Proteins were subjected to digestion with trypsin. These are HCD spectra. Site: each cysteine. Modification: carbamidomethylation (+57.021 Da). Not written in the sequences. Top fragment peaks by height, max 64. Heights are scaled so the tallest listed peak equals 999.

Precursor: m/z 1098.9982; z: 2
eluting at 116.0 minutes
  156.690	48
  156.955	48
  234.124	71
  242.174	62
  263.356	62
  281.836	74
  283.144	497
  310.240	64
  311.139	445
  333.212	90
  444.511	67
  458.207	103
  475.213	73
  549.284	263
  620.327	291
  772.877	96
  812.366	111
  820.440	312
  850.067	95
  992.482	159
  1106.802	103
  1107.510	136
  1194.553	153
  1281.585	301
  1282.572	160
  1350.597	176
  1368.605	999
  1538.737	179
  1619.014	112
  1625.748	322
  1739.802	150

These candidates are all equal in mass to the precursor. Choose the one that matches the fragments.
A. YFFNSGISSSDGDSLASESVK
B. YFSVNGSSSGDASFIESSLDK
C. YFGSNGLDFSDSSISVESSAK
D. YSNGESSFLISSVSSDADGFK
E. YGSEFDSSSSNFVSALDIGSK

(A)

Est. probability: 99%
Matched peaks: a2 = 283.144, b2 = 311.139, y3 = 333.212, b3 = 458.207, y5 = 549.284, y6 = 620.327, b7-NH3 = 812.366, y8 = 820.440, y10 = 992.482, y11 = 1107.510, y12 = 1194.553, y13 = 1281.585, y14-H2O = 1350.597, y14 = 1368.605, y16 = 1538.737, y17 = 1625.748, y18 = 1739.802